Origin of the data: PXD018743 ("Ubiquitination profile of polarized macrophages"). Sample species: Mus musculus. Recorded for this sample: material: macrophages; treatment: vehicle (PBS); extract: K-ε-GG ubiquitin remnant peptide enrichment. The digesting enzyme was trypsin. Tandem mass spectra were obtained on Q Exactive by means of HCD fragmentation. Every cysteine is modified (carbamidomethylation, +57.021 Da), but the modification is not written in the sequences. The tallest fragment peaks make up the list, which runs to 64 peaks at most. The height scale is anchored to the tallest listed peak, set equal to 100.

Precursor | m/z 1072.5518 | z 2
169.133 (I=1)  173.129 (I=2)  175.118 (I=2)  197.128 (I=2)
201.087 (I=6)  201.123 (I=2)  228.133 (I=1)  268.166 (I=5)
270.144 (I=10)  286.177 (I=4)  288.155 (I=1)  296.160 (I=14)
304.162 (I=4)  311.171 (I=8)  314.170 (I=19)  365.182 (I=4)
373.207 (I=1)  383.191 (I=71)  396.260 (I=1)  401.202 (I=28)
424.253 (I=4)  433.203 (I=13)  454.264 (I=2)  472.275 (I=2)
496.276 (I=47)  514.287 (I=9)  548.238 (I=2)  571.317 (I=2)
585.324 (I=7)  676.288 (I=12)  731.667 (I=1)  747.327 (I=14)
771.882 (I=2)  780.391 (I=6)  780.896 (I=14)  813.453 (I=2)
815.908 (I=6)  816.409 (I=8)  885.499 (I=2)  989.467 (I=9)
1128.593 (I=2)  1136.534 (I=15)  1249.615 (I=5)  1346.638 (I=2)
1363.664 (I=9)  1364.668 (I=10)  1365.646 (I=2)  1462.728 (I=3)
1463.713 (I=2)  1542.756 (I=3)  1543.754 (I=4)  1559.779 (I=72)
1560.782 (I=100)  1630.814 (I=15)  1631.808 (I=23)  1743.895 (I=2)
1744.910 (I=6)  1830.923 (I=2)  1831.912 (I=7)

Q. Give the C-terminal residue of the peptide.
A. Arginine, i.e. R.

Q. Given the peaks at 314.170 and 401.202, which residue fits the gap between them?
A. Between the peaks lies a gap of 87.032, matching serine (S), for which the residue mass is 87.032.

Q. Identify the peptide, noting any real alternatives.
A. [Acetyl]-ASLSLAPVNIFK[GG]AGADEER
Assignment confidence: 99%

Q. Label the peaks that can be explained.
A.
  1560.782 y13 isotope
  1559.779 y13
  383.191 b4-H2O
  496.276 b5-H2O
  401.202 b4
  1631.808 y14 isotope
  314.170 b3
  1630.814 y14
  1136.534 y9
  747.327 y7
  296.160 b3-H2O
  433.203 y3
  676.288 y6
  270.144 int. SLS-H2O
  1364.668 y11 isotope
  1363.664 y11
  514.287 b5
  989.467 y8
  816.409 y14++ isotope
  311.171 int. PVN
  585.324 b6
  201.087 b2
  780.391 y13++
  815.908 y14++
  268.166 int. APV
  1249.615 y10
  304.162 y2
  1543.754 y13-NH3 isotope
  286.177 a3
  424.253 int. PVNI
  1542.756 y13-NH3
  1462.728 y12
  1743.895 y15
  175.118 y1
  173.129 int. SL-CO
  1830.923 y16
  771.882 y13-NH3++
  201.123 int. SL
  1346.638 y11-NH3
  197.128 int. PV
  288.155 int. SLS
  228.133 int. NI
  373.207 a4
  169.133 int. PV-CO

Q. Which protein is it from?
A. T-complex protein 1 subunit beta (Cct2, P80314), residues 2 to 20.

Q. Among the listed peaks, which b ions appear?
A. b2, b3, b4, b5 and b6.